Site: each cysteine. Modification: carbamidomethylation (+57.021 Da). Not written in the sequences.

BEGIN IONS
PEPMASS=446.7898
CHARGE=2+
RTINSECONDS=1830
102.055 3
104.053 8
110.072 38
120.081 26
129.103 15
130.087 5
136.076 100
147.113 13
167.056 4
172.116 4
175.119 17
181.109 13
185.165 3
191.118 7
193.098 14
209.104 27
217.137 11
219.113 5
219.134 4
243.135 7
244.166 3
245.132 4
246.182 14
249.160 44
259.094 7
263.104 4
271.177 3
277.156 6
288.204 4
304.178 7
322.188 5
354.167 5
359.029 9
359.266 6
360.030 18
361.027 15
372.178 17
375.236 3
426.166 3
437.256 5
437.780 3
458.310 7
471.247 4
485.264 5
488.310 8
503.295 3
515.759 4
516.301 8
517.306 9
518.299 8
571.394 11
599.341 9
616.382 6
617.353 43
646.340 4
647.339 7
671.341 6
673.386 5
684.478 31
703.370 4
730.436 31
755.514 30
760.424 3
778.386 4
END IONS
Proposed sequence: HALLGLIR (98%)
Mods: none | Chemical formula: C41H73N13O9 | Theoretical neutral mass: 891.5654 Da | Precursor error: -0.4 ppm | Cleavages seen: 6 of 7
Peak annotations: 110.07 [imm. H]; 684.48 [y6]; 755.51 [y7]; 209.10 [b2]; 175.12 [y1]; 181.11 [a2]; 571.39 [y5]; 304.18 [b3-H2O]; 458.31 [y4]; 322.19 [b3]; 288.20 [y2]; 271.18 [y2-NH3]

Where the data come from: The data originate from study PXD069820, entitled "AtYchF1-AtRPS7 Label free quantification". The specimen is from Arabidopsis thaliana. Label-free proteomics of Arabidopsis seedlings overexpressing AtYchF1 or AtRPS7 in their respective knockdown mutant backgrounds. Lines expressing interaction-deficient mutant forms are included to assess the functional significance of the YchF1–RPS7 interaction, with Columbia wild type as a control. The sample: material: whole seedlings; time: 11 days old. Proteolysis: trypsin. Acquisition details: instrument Orbitrap Fusion Lumos, fragmentation HCD.